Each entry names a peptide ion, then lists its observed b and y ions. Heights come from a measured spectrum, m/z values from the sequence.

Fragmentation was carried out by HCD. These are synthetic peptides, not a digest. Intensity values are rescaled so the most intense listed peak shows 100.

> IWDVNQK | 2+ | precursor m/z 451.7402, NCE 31
147.113/6 = y1;
275.171/14 = y2;
300.171/12 = b2;
389.214/33 = y3;
395.198/2 = y6++;
415.198/4 = b3;
488.283/31 = y4;
603.310/100 = y5;
789.389/68 = y6

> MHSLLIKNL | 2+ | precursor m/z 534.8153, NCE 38
132.102/9 = y1;
246.145/14 = y2;
269.107/100 = b2;
356.139/29 = b3;
374.240/21 = y3;
469.223/20 = b4;
469.295/3 = y8++;
487.324/4 = y4;
582.307/30 = b5;
600.408/2 = y5;
695.391/10 = b6;
800.524/2 = y7

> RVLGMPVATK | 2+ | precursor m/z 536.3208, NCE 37
147.113/36 = y1;
248.160/38 = y2;
256.177/1 = b2;
279.165/5 = b5++;
319.198/20 = y3;
327.691/17 = b6++;
369.261/2 = b3;
377.226/3 = b7++;
412.744/1 = b8++;
418.266/1 = y4;
426.282/14 = b4;
463.268/1 = b9++;
515.319/9 = y5;
557.323/100 = b5;
654.376/5 = b6;
703.381/1 = y7;
753.444/41 = b7;
816.465/2 = y8;
824.481/38 = b8;
925.529/8 = b9

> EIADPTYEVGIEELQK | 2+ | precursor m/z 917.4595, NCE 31
147.113/10 = y1;
243.134/53 = b2;
275.171/15 = y2;
314.171/8 = b3;
388.255/20 = y3;
429.198/25 = b4;
517.298/25 = y4;
526.251/3 = b5;
604.314/2 = y10++;
627.298/4 = b6;
646.341/41 = y5;
703.364/34 = y12++;
759.425/14 = y6;
760.878/3 = y13++;
790.362/5 = b7;
816.446/100 = y7;
915.515/56 = y8;
919.404/5 = b8;
1018.473/10 = b9;
1044.557/46 = y9;
1075.494/2 = b10;
1207.620/37 = y10;
1308.668/15 = y11;
1405.721/66 = y12;
1520.748/9 = y13;
1591.785/7 = y14

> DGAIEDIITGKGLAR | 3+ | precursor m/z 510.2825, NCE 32
173.056/64 = b2;
175.119/5 = y1;
244.093/59 = b3;
246.156/2 = y2;
301.193/2 = y6++;
351.716/13 = y7++;
357.177/4 = b4;
359.240/1 = y3;
408.259/20 = y8++;
416.262/19 = y4;
464.801/21 = y9++;
522.314/39 = y10++;
544.357/7 = y5;
586.835/100 = y11++;
601.378/38 = y6;
643.377/52 = y12++;
678.896/9 = y13++;
702.426/79 = y7;
707.407/2 = y14++;
815.510/43 = y8;
928.594/7 = y9;
1043.621/12 = y10;
1172.663/4 = y11

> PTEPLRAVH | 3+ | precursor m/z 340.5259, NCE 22
156.077/23 = y1;
199.108/6 = b2;
255.145/1 = y2;
326.182/2 = y3;
328.150/2 = b3;
346.714/77 = y6++;
347.698/2 = b6++;
383.216/5 = b7++;
411.235/20 = y7++;
425.203/1 = b4;
432.751/8 = b8++;
461.759/100 = y8++;
482.283/2 = y4;
595.367/2 = y5;
692.420/42 = y6;
765.425/1 = b7

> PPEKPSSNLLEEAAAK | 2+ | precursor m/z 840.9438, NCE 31
147.113/31 = y1;
195.113/5 = b2;
218.150/40 = y2;
289.187/31 = y3;
324.155/35 = b3;
360.224/32 = y4;
452.250/86 = b4;
489.267/19 = y5;
596.814/14 = b11++;
615.322/7 = y12++;
618.309/18 = y6;
661.335/30 = b12++;
679.370/22 = y13++;
696.854/35 = b13++;
723.367/16 = b7;
731.393/21 = y7;
732.372/50 = b14++;
743.891/12 = y14++;
792.417/81 = y15++;
837.410/6 = b8;
950.494/7 = b9;
1063.578/13 = b10;
1192.621/20 = b11;
1229.637/100 = y12;
1321.663/7 = b12;
1357.732/6 = y13;
1392.701/6 = b13;
1463.738/19 = b14;
1534.775/6 = b15

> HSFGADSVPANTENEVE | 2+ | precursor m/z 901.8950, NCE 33
148.060/18 = y1;
225.098/28 = b2;
247.129/26 = y2;
372.167/7 = b3;
429.188/4 = b4;
485.225/6 = b10++;
500.225/14 = b5;
592.770/6 = b12++;
615.252/29 = b6;
702.284/30 = b7;
720.305/3 = y6;
778.834/13 = b15++;
801.353/100 = b8;
969.442/14 = b10;
1002.437/28 = y9;
1083.485/10 = b11;
1184.533/4 = b12;
1313.576/11 = b13;
1427.619/4 = b14

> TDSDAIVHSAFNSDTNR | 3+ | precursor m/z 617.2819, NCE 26
217.082/39 = b2;
304.114/4 = b3;
353.659/1 = y6++;
390.210/7 = y3;
419.141/3 = b4;
427.194/2 = y7++;
490.178/2 = b5;
499.233/1 = b10++;
505.237/5 = y4;
574.758/16 = y10++;
592.269/11 = y5;
603.262/2 = b6;
624.292/15 = y11++;
680.834/11 = y12++;
702.330/1 = b7;
706.311/12 = y6;
716.352/22 = y13++;
773.866/18 = y14++;
817.382/100 = y15++;
853.380/9 = y7;
874.895/24 = y16++;
924.417/7 = y8;
997.458/3 = b10;
1011.449/15 = y9;
1144.527/1 = b11;
1148.508/8 = y10;
1247.576/3 = y11

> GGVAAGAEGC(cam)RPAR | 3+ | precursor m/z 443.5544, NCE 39
115.050/4 = b2;
175.119/36 = y1;
214.119/33 = b3;
246.156/2 = y2;
250.159/1 = y4++;
285.156/8 = b4;
330.174/1 = y5++;
343.209/40 = y3;
358.685/36 = y6++;
423.206/6 = y7++;
458.725/9 = y8++;
487.235/70 = y9++;
499.310/1 = y4;
522.754/86 = y10++;
542.254/1 = b12++;
558.272/100 = y11++;
607.807/2 = y12++;
716.362/3 = y6;
845.405/1 = y7;
973.463/1 = y9

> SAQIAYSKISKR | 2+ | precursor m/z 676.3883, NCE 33
159.076/18 = b2;
175.119/17 = y1;
287.135/60 = b3;
303.214/3 = y2;
359.732/2 = y6++;
390.246/12 = y3;
400.219/16 = b4;
441.264/4 = y7++;
471.256/11 = b5;
476.782/13 = y8++;
503.330/12 = y4;
533.324/16 = y9++;
597.354/15 = y10++;
631.425/11 = y5;
632.872/8 = y11++;
634.320/2 = b6;
718.457/35 = y6;
721.352/1 = b7;
881.520/59 = y7;
952.557/100 = y8;
962.531/5 = b9;
1065.641/39 = y9;
1177.658/2 = b11;
1193.700/6 = y10

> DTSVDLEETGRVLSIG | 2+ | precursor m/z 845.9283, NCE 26
189.123/75 = y2;
217.082/50 = b2;
276.155/38 = y3;
304.114/25 = b3;
389.239/25 = y4;
403.182/25 = b4;
518.209/50 = b5;
602.278/100 = b11++;
631.293/38 = b6;
651.812/38 = b12++;
701.430/62 = y7;
708.354/25 = b13++;
751.870/50 = b14++;
802.478/62 = y8;
808.412/25 = b15++;
931.521/75 = y9;
1060.563/100 = y10;
1173.647/38 = y11;
1203.549/38 = b11;
1288.674/100 = y12;
1302.617/50 = b12;
1387.743/25 = y13;
1415.701/62 = b13

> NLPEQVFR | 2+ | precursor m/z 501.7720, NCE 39
175.119/17 = y1;
228.134/8 = b2;
322.187/7 = y2;
388.208/12 = y6++;
421.256/7 = y3;
454.230/9 = b4;
549.314/39 = y4;
678.357/38 = y5;
775.410/100 = y6